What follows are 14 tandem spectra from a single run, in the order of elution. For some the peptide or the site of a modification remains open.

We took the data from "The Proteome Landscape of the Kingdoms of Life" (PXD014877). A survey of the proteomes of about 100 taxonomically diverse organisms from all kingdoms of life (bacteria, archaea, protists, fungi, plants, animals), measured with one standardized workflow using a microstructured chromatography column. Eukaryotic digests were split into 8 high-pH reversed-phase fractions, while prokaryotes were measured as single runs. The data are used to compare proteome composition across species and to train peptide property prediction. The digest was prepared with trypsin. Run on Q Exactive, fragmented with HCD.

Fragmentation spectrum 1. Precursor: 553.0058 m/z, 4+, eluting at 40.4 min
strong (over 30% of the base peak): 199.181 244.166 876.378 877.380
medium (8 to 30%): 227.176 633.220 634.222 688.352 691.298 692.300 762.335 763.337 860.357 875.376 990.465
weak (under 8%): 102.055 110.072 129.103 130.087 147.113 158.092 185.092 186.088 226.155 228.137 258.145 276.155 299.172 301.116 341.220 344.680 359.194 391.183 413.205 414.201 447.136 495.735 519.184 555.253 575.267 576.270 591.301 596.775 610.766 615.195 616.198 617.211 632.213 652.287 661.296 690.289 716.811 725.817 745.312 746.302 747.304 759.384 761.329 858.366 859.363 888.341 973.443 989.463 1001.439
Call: VTH[Carbamidomethyl]ESSAHEGQTEAPSIDEK [15%]; or VTHESSAH[Carbamidomethyl]EGQTEAPSIDEK [15%]
The peaks do not settle the modification site.
Fragment annotation (best match): 147.113 = y1 +K; 276.155 = y2 +E; 391.183 = y3 +D; 591.301 = y5 +SI; 688.352 = y6 +P; 344.680 = y6^2; 759.384 = y7 +A; 989.463 = y9 +TE; 610.766 = b11^2; 661.296 = b12^2 +T; 725.817 = b13^2 +E; 761.329 = b14^2 +A; 129.103 = y1-H2O; 130.087 = y1-NH3; 258.145 = y2-H2O; 652.287 = b12-H2O^2; 716.811 = b13-H2O^2; 102.055 = immonium E; 110.072 = immonium H

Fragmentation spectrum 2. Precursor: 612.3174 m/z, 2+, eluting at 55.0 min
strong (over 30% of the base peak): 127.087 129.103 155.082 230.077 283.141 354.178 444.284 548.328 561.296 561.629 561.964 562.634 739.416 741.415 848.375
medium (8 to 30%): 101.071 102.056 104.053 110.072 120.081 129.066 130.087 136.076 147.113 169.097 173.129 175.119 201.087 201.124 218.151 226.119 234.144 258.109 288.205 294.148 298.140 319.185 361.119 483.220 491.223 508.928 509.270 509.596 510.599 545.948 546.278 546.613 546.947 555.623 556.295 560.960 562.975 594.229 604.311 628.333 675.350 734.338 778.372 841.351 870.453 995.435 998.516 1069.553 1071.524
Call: [Delta:H(2)C(2)]-AGAGAEPAEPLSK [85%]
Modified residues: an acetaldehyde adduct on the N-terminus
Explained intensity: 39%
Organism: Gallus gallus
Order not fixed by the main ion series: A1-G2, P7-E9, P10-L11
Fragment annotation: 147.113 = y1 +K; 234.144 = y2 +S; 444.284 = y4 +PL; 741.415 = y7 +PAE; 870.453 = y8 +E; 998.516 = y10 +GA; 1069.553 = y11 +A; 155.082 = b2 +[Delta:H(2)C(2)]-AG; 226.119 = b3 +A; 283.141 = b4 +G; 354.178 = b5 +A; 483.220 = b6 +E; 129.103 = y1-H2O; 130.087 = y1-NH3; 556.295 = y5-NH3; 127.087 = a2; 258.109 = int. GAE; 298.140 = int. AEP; 102.056 = immonium E

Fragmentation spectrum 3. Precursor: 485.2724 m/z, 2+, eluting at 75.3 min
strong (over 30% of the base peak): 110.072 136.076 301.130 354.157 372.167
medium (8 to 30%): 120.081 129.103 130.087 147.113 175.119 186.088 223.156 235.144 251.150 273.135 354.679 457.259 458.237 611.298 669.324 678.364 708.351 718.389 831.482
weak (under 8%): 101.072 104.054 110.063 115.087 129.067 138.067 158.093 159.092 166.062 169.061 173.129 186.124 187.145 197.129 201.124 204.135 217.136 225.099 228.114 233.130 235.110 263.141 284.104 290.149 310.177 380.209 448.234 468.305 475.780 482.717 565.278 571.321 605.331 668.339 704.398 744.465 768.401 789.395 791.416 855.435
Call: HLFIPADR picked at isotope +1 [99%]
Modified residues: none
Explained intensity: 34%
Organism: Gallus gallus
Order not fixed by the main ion series: P5-A6
Fragment annotation: 175.119 = y1 +R; 290.149 = y2 +D; 458.237 = y4 +PA; 571.321 = y5 +I; 718.389 = y6 +F; 831.482 = y7 +L; 251.150 = b2 +HL; 158.093 = y1-NH3; 380.209 = b3-H2O; 223.156 = a2; 110.072 = immonium H; 120.081 = immonium F

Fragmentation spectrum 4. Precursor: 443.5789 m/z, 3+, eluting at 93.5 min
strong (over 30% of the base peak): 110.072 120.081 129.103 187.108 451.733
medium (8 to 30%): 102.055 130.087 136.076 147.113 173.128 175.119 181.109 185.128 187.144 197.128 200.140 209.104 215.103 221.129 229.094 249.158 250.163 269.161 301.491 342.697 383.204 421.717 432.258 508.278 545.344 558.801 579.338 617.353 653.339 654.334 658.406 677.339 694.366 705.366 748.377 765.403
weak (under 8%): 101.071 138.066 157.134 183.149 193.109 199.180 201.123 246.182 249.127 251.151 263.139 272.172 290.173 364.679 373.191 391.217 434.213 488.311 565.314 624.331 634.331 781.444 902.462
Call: HK[Carbamidomethyl]ELFEELVK [60%]; or H[Carbamidomethyl]KELFEELVK [5%]; or HKE[Carbamidomethyl]LFEELVK [5%]
The peaks do not settle the modification site.
Fragment annotation (best match): 147.113 = y1 +K; 246.182 = y2 +V; 488.311 = y4 +EL; 617.353 = y5 +E; 565.314 = b4; 129.103 = y1-H2O; 130.087 = y1-NH3; 434.213 = b3-H2O; 694.366 = b5-H2O; 102.055 = immonium E; 110.072 = immonium H; 120.081 = immonium F

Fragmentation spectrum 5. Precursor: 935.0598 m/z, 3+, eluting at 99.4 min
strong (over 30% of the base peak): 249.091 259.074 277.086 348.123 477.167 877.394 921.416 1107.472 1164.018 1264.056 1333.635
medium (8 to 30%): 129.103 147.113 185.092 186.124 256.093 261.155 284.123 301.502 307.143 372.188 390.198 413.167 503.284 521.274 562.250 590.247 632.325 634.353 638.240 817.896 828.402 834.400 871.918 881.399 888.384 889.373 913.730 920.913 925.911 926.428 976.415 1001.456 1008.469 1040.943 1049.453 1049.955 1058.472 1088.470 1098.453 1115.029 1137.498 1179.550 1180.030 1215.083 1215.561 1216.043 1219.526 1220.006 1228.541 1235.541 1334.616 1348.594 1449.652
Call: M[Oxidation]EAEIDEESPRS[Phospho]PVESSAMEIENK [95%]
Modified residues: oxidation on M1 and phosphorylation on S12
Explained intensity: 73%
Organism: Gallus gallus
Order not fixed by the main ion series: M1-E2, P10-S12, P13-V14, A18-M19
Fragment annotation: 147.113 = y1 +K; 261.155 = y2 +N; 390.198 = y3 +E; 503.284 = y4 +I; 632.325 = y5 +E; 834.400 = y7 +AM; 1008.469 = y9 +SS; 1137.498 = y10 +E; 1333.635 = y12 +PV; 877.394 = y15^2 +PRS[Phospho]; 920.913 = y16^2 +S; 1049.955 = y18^2 +EE; 1107.472 = y19^2 +D; 1164.018 = y20^2 +I; 1228.541 = y21^2 +E; 1264.056 = y22^2 +A; 277.086 = b2 +M[Oxidation]E; 348.123 = b3 +A; 477.167 = b4 +E; 590.247 = b5 +I; 129.103 = y1-H2O; 372.188 = y3-H2O; 828.402 = y15-H3PO4^2; 871.918 = y16-H3PO4^2; 976.415 = y17-H2O^2; 1040.943 = y18-H2O^2; 1058.472 = y19-H3PO4^2; 1098.453 = y19-H2O^2; 1115.029 = y20-H3PO4^2; 1179.550 = y21-H3PO4^2; 1219.526 = y21-H2O^2; 1220.006 = y21-NH3^2; 259.074 = b2-H2O; 284.123 = b3-CH4SO; 413.167 = b4-CH4SO; 249.091 = a2; 913.730 = parent-CH4SO^3; 185.092 = int. SP; 921.416 = y16^2 M+1

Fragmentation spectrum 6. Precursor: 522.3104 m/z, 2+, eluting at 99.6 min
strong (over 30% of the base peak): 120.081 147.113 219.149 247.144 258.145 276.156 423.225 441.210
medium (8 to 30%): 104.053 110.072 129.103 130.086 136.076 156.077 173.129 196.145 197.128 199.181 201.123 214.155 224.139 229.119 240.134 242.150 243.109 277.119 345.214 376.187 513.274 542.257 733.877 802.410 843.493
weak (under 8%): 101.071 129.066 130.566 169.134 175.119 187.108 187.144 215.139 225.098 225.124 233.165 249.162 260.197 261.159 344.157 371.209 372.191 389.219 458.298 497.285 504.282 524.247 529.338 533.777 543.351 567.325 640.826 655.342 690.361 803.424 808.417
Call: SLSNLALPTK [60%]
Fragment annotation: 147.113 = y1 +K; 345.214 = y3 +PT; 458.298 = y4 +L; 529.338 = y5 +A; 843.493 = y8 +SNL; 201.123 = b2 +SL; 129.103 = y1-H2O; 130.086 = y1-NH3; 173.129 = a2

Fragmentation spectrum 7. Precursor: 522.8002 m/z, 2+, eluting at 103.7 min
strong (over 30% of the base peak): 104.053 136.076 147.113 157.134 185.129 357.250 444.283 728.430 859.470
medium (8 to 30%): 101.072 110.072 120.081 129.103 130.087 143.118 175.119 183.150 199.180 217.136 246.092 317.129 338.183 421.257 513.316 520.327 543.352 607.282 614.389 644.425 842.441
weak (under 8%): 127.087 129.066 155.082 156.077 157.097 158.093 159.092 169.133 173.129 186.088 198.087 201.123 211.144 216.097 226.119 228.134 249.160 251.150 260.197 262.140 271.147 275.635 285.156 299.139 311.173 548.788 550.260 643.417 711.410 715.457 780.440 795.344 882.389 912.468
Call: ALMNAVSPLK picked at isotope +1 [99%]
Modified residues: none
Explained intensity: 58%
Organism: Gallus gallus
Order not fixed by the main ion series: A1-L2
Fragment annotation: 147.113 = y1 +K; 260.197 = y2 +L; 357.250 = y3 +P; 444.283 = y4 +S; 543.352 = y5 +V; 614.389 = y6 +A; 728.430 = y7 +N; 859.470 = y8 +M; 185.129 = b2 +AL; 129.103 = y1-H2O; 130.087 = y1-NH3; 711.410 = y7-NH3; 842.441 = y8-NH3; 157.134 = a2; 158.093 = int. NA-CO; 183.150 = int. PL-CO; 186.088 = int. NA; 211.144 = int. PL; 246.092 = int. MN; 285.156 = int. NAV; 317.129 = int. MNA; 104.053 = immonium M

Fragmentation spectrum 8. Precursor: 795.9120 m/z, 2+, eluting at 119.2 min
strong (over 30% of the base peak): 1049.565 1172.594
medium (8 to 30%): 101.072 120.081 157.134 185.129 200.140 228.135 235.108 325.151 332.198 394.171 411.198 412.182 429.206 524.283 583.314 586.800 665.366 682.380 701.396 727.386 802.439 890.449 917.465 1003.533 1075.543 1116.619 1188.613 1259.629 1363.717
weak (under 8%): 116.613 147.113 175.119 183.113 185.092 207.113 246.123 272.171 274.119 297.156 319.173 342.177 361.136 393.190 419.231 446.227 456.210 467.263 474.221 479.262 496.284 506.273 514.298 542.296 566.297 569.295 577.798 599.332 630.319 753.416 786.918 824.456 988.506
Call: GTSDLILYGAGGNVPR picked at isotope +1 [90%]
Modified residues: none
Explained intensity: 18%
Organism: Gallus gallus
Order not fixed by the main ion series: G1-D4, G9-A10, G11-V14
Fragment annotation: 175.119 = y1 +R; 272.171 = y2 +P; 599.332 = y6; 727.386 = y8 +GA; 890.449 = y9 +Y; 1003.533 = y10 +L; 1116.619 = y11 +I; 361.136 = b4; 474.221 = b5 +L; 456.210 = b5-H2O; 569.295 = b6-H2O; 682.380 = b7-H2O; 446.227 = a5

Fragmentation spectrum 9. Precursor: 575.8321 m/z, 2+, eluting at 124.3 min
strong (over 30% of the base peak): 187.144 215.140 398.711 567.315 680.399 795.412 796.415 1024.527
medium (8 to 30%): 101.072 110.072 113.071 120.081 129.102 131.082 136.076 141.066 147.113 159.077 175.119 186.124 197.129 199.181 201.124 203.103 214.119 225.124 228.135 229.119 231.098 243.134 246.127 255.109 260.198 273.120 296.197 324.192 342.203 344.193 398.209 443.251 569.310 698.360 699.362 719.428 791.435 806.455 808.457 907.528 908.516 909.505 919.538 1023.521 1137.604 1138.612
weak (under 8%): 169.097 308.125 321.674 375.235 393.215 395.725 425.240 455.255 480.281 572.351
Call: EIVQLSGYLK picked at isotope +1 [99%]
Modified residues: none
Explained intensity: 32%
Organism: Gallus gallus
Order not fixed by the main ion series: E1-I2, G7-Y8
Fragment annotation: 147.113 = y1 +K; 260.198 = y2 +L; 480.281 = y4 +GY; 567.315 = y5 +S; 680.399 = y6 +L; 808.457 = y7 +Q; 907.528 = y8 +V; 243.134 = b2 +EI; 342.203 = b3 +V; 129.102 = y1-H2O; 791.435 = y7-NH3; 395.725 = y7-H2O^2; 225.124 = b2-H2O; 324.192 = b3-H2O; 215.140 = a2; 308.125 = int. SGY; 101.072 = immonium Q; 136.076 = immonium Y

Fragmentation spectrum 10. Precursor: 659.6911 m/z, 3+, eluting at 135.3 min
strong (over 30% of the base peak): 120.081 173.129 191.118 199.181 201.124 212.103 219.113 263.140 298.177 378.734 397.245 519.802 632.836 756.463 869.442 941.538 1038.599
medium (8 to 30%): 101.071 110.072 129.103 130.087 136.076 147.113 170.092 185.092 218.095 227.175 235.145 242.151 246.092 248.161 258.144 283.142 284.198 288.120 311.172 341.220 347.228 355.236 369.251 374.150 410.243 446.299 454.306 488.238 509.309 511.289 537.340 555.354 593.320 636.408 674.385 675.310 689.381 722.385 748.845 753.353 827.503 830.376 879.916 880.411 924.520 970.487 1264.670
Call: NMQIILPDQHISLAQQK [90%]
Modified residues: none
Explained intensity: 14%
Organism: Gallus gallus
Order not fixed by the main ion series: N1-M2, P7-Q9, H10-I11, S12-Q16
Fragment annotation: 147.113 = y1 +K; 674.385 = y6; 924.520 = y8 +HI; 1264.670 = y11 +PDQ; 632.836 = y11^2; 689.381 = y12^2 +L; 246.092 = b2 +NM; 374.150 = b3 +Q; 129.103 = y1-H2O; 130.087 = y1-NH3; 258.144 = y2-NH3; 218.095 = a2; 101.071 = immonium Q; 110.072 = immonium H

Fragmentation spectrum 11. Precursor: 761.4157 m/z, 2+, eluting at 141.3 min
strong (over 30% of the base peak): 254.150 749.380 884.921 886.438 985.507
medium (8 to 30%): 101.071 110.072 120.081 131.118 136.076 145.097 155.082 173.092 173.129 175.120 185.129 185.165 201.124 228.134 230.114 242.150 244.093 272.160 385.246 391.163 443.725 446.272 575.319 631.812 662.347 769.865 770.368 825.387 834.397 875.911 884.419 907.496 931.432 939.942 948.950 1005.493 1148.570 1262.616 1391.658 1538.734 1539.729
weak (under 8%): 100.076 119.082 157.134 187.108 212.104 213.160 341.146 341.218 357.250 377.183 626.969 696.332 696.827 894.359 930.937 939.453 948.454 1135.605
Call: LATTDLSMTGISLAK [55%]
Fragment annotation: 907.496 = y9; 1135.605 = y11 +DL; 185.129 = b2 +LA; 201.124 = y2-NH3; 157.134 = a2

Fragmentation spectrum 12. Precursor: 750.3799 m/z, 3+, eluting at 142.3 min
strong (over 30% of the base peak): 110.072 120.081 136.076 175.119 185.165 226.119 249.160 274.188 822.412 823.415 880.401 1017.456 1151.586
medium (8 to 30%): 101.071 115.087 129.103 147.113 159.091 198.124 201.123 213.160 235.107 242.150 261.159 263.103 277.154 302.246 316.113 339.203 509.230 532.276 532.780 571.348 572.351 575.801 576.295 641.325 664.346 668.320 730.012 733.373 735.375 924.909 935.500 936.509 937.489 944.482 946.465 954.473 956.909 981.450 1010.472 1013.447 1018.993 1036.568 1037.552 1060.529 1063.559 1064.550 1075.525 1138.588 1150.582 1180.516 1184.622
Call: VLEC[Carbamidomethyl]DIIK[Carbamidomethyl]NYGFVHIEDK [35%]
Fragment annotation: 147.113 = y1 +K; 641.325 = y5; 944.482 = y8 +GFV; 954.473 = y15^2; 1018.993 = y16^2 +E; 1075.525 = y17^2 +L; 213.160 = b2 +VL; 129.103 = y1-H2O; 1010.472 = y16-NH3^2; 185.165 = a2; 110.072 = immonium H; 120.081 = immonium F; 136.076 = immonium Y

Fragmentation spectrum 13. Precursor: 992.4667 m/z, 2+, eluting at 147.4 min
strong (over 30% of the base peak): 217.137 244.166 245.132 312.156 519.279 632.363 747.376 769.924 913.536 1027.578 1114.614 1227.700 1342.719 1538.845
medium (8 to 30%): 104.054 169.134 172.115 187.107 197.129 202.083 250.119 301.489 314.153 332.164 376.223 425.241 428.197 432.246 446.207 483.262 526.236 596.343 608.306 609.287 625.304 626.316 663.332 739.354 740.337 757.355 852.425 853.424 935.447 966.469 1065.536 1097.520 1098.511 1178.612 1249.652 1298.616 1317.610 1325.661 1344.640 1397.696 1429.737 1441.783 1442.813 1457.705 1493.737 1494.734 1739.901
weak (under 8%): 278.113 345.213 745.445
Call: NYPDPM[Oxidation]AIVNSYGADALR picked at isotope +1 [90%]
Modified residues: oxidation on M6
Explained intensity: 15%
Organism: Gallus gallus
Order not fixed by the main ion series: N1-Y2, P3-D4, P5-M6, S11-R18
Fragment annotation: 852.425 = y8; 966.469 = y9 +N; 1065.536 = y10 +V; 1178.612 = y11 +I; 1249.652 = y12 +A; 1493.737 = y14 +PM[Oxidation]; 747.376 = y14^2; 853.424 = y16^2 +PD; 278.113 = b2 +NY; 1317.610 = b12-CH4SO; 250.119 = a2; 104.054 = immonium M; 1494.734 = y14 M+1

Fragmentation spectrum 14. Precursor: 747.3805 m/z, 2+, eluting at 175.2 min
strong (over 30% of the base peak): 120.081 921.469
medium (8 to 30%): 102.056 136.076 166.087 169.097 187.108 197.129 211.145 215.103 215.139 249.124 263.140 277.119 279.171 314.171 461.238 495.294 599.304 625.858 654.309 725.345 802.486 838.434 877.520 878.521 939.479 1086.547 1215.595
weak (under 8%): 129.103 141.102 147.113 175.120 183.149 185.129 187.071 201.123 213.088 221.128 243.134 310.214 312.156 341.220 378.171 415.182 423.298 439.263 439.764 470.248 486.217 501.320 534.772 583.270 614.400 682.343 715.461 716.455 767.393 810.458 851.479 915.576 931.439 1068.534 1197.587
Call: APAPTTDALTFELF [99%]
Modified residues: none
Explained intensity: 47%
Organism: Gallus gallus
Order not fixed by the main ion series: A1-P2, A3-D7
Fragment annotation: 166.087 = y1 +F; 279.171 = y2 +L; 169.097 = b2 +AP; 654.309 = b7; 725.345 = b8 +A; 838.434 = b9 +L; 939.479 = b10 +T; 1086.547 = b11 +F; 1215.595 = b12 +E; 921.469 = b10-H2O; 1068.534 = b11-H2O; 1197.587 = b12-H2O; 141.102 = a2; 415.182 = int. PTTD; 486.217 = int. PTTDA; 583.270 = int. PAPTTD; 599.304 = int. PTTDAL; 102.056 = immonium E; 120.081 = immonium F